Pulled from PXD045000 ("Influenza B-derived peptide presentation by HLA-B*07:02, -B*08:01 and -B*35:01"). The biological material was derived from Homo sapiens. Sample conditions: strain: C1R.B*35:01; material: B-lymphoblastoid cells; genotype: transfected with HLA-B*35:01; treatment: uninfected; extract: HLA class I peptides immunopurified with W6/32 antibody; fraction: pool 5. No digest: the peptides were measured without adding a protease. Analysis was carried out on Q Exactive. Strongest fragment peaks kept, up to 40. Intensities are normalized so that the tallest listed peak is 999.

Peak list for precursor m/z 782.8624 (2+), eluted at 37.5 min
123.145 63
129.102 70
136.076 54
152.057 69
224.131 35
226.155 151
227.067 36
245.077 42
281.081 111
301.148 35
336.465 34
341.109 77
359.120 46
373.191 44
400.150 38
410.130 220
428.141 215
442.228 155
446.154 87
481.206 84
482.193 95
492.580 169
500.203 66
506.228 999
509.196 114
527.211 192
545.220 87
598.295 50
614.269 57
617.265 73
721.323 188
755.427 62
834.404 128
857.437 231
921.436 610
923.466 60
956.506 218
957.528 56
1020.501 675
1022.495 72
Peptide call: EDNSVVSLSQPKM(ox)D, 0.99
Modified residues: oxidation on M13
Molecular formula: C63H105N17O27S
Theoretical neutral mass: 1563.7087 Da
Share of listed intensity explained: 74%
Organism: Homo sapiens
Measured neutral mass: 1563.710 Da
Order taken from the database: E1-D2, S9-Q10, P11-K12, M13-D14
Assignments: {"281.081": "y2", "506.228": "y4", "721.323": "y6", "834.404": "y7", "921.436": "y8", "1020.501": "y9", "245.077": "b2", "359.120": "b3", "446.154": "b4", "545.220": "b5", "442.228": "y4-CH4SO", "617.265": "y5-NH3", "857.437": "y8-CH4SO", "956.506": "y9-CH4SO", "227.067": "b2-H2O", "341.109": "b3-H2O", "428.141": "b4-H2O", "527.211": "b5-H2O", "226.155": "int PK", "373.191": "int PKM(ox)"}